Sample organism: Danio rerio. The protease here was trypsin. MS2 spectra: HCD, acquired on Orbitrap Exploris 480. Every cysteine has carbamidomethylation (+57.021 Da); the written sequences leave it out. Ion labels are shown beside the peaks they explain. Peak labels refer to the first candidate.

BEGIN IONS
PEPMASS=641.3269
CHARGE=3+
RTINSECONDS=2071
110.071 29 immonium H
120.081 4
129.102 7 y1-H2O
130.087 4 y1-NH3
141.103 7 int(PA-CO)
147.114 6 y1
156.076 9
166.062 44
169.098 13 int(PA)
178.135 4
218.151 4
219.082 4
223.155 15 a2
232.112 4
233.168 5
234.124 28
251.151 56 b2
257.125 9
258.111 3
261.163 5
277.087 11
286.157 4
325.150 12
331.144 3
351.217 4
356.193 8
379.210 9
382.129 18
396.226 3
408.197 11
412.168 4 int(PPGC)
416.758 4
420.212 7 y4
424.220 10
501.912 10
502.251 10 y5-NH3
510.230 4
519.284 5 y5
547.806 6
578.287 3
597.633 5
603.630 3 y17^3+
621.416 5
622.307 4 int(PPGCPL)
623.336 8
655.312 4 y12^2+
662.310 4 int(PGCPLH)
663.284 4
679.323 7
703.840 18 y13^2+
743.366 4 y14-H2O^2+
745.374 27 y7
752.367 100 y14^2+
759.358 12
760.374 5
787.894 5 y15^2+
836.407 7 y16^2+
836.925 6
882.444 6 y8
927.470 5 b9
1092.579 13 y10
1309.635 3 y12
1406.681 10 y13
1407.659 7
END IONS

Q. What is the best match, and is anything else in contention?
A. IHPAPPGCPLHPEVSGEK
Probability: 99%